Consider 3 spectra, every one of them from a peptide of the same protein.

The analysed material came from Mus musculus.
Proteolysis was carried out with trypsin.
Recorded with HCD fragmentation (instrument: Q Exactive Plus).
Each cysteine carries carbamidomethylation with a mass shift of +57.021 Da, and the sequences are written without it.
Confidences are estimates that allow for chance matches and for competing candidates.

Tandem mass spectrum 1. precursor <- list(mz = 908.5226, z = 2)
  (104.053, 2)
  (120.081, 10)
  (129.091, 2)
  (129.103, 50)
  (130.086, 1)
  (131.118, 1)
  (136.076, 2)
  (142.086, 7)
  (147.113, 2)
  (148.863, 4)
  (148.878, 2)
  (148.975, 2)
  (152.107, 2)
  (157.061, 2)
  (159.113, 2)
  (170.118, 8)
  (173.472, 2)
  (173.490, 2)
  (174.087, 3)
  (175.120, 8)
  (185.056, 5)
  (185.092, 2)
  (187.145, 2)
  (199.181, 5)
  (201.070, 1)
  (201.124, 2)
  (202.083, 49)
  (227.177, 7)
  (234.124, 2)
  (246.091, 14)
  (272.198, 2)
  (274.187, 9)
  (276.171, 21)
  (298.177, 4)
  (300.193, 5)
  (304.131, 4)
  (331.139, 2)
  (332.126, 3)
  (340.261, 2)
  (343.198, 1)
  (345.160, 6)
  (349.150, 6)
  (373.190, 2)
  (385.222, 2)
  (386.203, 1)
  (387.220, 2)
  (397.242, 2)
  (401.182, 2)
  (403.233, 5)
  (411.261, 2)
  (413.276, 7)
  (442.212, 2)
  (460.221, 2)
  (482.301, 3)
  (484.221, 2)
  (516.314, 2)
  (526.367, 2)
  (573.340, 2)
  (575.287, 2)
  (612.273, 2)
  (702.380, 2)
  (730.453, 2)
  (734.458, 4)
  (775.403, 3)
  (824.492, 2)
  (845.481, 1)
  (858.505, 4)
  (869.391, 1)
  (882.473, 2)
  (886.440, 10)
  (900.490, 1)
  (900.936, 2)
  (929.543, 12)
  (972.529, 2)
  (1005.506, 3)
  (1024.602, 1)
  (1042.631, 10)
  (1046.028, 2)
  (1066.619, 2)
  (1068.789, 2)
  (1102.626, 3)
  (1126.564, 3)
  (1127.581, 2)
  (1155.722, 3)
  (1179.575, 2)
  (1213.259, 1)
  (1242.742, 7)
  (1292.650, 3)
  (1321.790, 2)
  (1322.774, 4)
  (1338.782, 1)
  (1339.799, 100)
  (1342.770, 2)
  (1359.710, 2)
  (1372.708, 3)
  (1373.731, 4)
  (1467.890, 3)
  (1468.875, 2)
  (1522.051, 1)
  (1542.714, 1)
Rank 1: SNFKPSLLAQK(hib)IEVR (prob. 0.90)
Fragment ions: 175.120 -> y1+, 274.187 -> y2+, 403.233 -> y3+, 516.314 -> y4+, 730.453 -> y5+, 858.505 -> y6+, 929.543 -> y7+, 1042.631 -> y8+, 1155.722 -> y9+, 1242.742 -> y10+, 1339.799 -> y11+, 1467.890 -> y12+, 734.458 -> y12++, 202.083 -> b2+, 349.150 -> b3+, 385.222 -> y3-H2O+, 386.203 -> y3-NH3+, 1024.602 -> y8-H2O+, 1321.790 -> y11-H2O+, 1322.774 -> y11-NH3+, 185.056 -> b2-NH3+, 331.139 -> b3-H2O+, 332.126 -> b3-NH3+, 460.221 -> b4-NH3+, 174.087 -> a2+, 185.092 -> internal PS, 199.181 -> internal LL-CO, 201.124 -> internal SL, 227.177 -> internal LL, 276.171 -> internal FK, 298.177 -> internal PSL, 343.198 -> internal QK(hib), 411.261 -> internal PSLL, 482.301 -> internal PSLLA, 120.081 -> F immonium

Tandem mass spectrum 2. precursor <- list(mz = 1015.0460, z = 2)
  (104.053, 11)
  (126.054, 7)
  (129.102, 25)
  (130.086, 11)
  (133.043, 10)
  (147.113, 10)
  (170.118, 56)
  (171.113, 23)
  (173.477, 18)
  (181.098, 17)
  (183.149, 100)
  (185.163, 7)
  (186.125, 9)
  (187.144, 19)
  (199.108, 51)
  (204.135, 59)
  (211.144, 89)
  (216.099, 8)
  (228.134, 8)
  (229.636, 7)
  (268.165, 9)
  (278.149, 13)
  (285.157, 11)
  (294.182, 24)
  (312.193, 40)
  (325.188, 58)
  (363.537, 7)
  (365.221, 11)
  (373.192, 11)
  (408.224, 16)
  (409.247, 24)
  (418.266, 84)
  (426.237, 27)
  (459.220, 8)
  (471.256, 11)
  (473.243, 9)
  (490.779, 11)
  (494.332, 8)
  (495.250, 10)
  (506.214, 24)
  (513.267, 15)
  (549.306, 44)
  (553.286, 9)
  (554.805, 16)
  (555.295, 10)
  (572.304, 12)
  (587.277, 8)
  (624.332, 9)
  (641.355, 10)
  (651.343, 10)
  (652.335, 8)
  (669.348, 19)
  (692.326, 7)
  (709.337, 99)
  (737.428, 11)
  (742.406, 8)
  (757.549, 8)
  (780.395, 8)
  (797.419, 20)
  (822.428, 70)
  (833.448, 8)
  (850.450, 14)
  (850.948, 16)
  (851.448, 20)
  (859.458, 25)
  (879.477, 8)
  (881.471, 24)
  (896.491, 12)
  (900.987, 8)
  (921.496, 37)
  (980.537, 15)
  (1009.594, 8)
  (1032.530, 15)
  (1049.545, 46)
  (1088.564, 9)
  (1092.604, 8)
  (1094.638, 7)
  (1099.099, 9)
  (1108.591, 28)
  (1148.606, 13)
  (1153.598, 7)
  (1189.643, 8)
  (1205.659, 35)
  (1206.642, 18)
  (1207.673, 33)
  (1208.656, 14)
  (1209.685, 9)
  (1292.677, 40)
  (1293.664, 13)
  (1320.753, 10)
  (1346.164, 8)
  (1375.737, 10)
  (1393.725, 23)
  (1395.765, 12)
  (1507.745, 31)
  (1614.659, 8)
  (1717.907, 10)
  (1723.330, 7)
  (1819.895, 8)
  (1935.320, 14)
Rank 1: IPTPLNTSGVQVICMK(hib)GK (prob. 0.90)
Fragment ions: 147.113 -> y1+, 204.135 -> y2+, 418.266 -> y3+, 549.306 -> y4+, 709.337 -> y5+, 822.428 -> y6+, 921.496 -> y7+, 1049.545 -> y8+, 1148.606 -> y9+, 1205.659 -> y10+, 1292.677 -> y11+, 1393.725 -> y12+, 1507.745 -> y13+, 1717.907 -> y15+, 859.458 -> y15++, 211.144 -> b2+, 312.193 -> b3+, 409.247 -> b4+, 737.428 -> b7+, 881.471 -> b9+, 980.537 -> b10+, 1108.591 -> b11+, 1207.673 -> b12+, 1320.753 -> b13+, 129.102 -> y1-H2O+, 130.086 -> y1-NH3+, 186.125 -> y2-H2O+, 1032.530 -> y8-NH3+, 850.450 -> y15-H2O++, 850.948 -> y15-NH3++, 900.987 -> y16-H2O++, 294.182 -> b3-H2O+, 1189.643 -> b12-H2O+, 183.149 -> a2+, 171.113 -> internal PT-CO, 181.098 -> internal PT-H2O, 199.108 -> internal PT, 216.099 -> internal NT, 228.134 -> internal LN, 285.157 -> internal GVQ, 325.188 -> internal PLN, 373.192 -> internal VIC, 426.237 -> internal TPLN, 506.214 -> internal CMK(hib), 513.267 -> internal PLNTS, 624.332 -> internal PTPLNT, 104.053 -> M immonium, 133.043 -> C(cam) immonium, 851.448 -> y15-NH3++ 13C

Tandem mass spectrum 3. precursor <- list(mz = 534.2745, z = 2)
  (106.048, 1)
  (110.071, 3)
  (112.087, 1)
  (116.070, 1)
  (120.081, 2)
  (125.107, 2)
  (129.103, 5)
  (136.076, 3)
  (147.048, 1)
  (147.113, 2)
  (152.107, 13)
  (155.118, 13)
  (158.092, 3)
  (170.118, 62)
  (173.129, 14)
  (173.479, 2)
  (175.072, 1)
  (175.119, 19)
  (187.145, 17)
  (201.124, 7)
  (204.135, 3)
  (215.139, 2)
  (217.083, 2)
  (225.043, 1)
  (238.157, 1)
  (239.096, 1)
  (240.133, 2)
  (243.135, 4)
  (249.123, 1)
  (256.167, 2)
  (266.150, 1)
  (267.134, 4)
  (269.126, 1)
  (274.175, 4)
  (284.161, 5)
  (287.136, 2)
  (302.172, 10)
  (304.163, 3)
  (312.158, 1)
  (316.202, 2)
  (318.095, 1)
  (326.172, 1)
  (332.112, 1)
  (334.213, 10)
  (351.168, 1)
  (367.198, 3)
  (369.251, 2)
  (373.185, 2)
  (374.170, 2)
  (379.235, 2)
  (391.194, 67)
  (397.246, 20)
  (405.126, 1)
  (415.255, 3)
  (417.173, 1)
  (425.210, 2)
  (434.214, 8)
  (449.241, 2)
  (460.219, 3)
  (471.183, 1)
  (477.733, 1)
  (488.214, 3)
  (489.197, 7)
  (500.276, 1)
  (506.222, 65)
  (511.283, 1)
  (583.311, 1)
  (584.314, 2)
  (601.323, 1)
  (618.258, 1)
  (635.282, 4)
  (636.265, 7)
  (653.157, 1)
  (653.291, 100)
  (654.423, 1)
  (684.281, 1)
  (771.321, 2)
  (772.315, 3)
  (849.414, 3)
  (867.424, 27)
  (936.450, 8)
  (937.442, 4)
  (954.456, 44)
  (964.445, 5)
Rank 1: LSK(hib)FDSER (prob. 0.90)
Fragment ions: 175.119 -> y1+, 304.163 -> y2+, 391.194 -> y3+, 506.222 -> y4+, 653.291 -> y5+, 867.424 -> y6+, 434.214 -> y6++, 954.456 -> y7+, 477.733 -> y7++, 201.124 -> b2+, 415.255 -> b3+, 158.092 -> y1-NH3+, 287.136 -> y2-NH3+, 373.185 -> y3-H2O+, 374.170 -> y3-NH3+, 488.214 -> y4-H2O+, 489.197 -> y4-NH3+, 635.282 -> y5-H2O+, 636.265 -> y5-NH3+, 849.414 -> y6-H2O+, 425.210 -> y6-H2O++, 936.450 -> y7-H2O+, 397.246 -> b3-H2O+, 173.129 -> a2+, 217.083 -> internal SE, 274.175 -> internal SK(hib)-CO, 284.161 -> internal SK(hib)-H2O, 302.172 -> internal SK(hib), 332.112 -> internal DSE, 449.241 -> internal SK(hib)F, 112.087 -> R-NH3 immonium, 120.081 -> F immonium

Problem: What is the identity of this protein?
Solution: AP-2 complex subunit mu (Ap2m1, P84091).

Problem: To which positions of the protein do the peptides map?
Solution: LSKFDSER (254-261), SNFKPSLLAQKIEVR (309-323), IPTPLNTSGVQVICMKGK (324-341).

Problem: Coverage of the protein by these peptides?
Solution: The protein has 435 residues and they cover 41 of them (9%).